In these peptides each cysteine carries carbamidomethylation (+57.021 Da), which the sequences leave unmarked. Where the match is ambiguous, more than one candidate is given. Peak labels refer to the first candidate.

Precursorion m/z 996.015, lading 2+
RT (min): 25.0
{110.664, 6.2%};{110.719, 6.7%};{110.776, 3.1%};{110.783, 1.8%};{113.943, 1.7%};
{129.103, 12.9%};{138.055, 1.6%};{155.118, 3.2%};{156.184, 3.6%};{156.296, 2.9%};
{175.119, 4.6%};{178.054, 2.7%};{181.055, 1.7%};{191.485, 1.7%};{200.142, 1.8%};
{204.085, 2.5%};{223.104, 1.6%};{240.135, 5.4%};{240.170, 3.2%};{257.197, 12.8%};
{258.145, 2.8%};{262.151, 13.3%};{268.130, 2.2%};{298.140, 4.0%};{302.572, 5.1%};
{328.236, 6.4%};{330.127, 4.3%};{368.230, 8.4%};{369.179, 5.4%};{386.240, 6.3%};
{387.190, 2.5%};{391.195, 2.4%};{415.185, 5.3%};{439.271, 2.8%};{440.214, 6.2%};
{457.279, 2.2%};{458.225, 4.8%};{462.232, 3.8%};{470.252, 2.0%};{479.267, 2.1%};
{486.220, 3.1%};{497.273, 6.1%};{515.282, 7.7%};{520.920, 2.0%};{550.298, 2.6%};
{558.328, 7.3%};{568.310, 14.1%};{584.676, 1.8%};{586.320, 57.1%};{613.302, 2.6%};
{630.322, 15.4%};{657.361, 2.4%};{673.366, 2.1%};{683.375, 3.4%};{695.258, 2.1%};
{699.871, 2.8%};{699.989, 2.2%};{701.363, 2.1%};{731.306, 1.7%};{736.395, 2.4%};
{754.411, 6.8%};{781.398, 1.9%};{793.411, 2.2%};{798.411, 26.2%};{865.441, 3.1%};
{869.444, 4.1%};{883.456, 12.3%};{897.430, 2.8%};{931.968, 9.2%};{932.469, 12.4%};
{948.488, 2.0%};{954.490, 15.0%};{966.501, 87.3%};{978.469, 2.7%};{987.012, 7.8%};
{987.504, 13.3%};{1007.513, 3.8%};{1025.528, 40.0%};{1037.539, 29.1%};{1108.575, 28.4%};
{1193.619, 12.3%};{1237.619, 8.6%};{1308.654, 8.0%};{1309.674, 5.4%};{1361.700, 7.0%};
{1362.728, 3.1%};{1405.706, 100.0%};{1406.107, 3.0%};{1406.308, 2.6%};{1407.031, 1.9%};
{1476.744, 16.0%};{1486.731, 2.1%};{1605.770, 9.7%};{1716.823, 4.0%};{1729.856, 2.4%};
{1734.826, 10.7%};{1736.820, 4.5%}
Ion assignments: y1 +R = 175.119, y2 +S = 262.151, y3 +E = 391.195, y4 +A = 462.232, y6 +PA = 630.322, y7 +A = 701.363, y8 +P = 798.411, y9 +A = 869.444, y10 +P = 966.501, y11 +A = 1037.539, y12 +A = 1108.575, y13 +E = 1237.619, y14 +A = 1308.654, y15 +P = 1405.706, y16 +A = 1476.744, y18 +EE = 1734.826, y19++ +K = 931.968, b2 +KK = 257.197, b3 +E = 386.240, b4 +E = 515.282, b5 +A = 586.320, b6 +P = 683.375, b7 +A = 754.411, b8 +E = 883.456, b9 +A = 954.490, b10 +A = 1025.528, b12 +PA = 1193.619, b14 +PA = 1361.700, b18++ = 865.441, y10-H2O = 948.488, y18-H2O = 1716.823, b2-NH3 = 240.170, b3-H2O = 368.230, b4-H2O = 497.273, b5-H2O = 568.310, b7-H2O = 736.395, b10-H2O = 1007.513, a5 = 558.328, p-H2O++ = 987.012, p-NH3++ = 987.504, int(APA) = 240.135, int(KE) = 258.145, int(EAP) = 298.140, int(EAPA) = 369.179, int(KEE) = 387.190, int(PAEAA) = 440.214, int(KEEA) = 458.225, y19++ 13C = 932.469
Best match: KKEEAPAEAAPAPAPAAESR - high, 99%
Modified residues: none
Backbone bonds with an ion: 18 of 19
Protein: EF-hand domain-containing protein (GEV33_003189, A0A8J6HQ82)
Protein's organism: Tenebrio molitor
Order taken from the database: P15-A16

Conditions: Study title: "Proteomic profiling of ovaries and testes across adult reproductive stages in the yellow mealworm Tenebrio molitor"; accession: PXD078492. Taxon: Tenebrio molitor. Recorded for this sample: material: ovary; time: 1 days post-eclosion. The peptides result from digestion with trypsin. The fragmentation method was HCD, and the measurements were made on Q Exactive HF.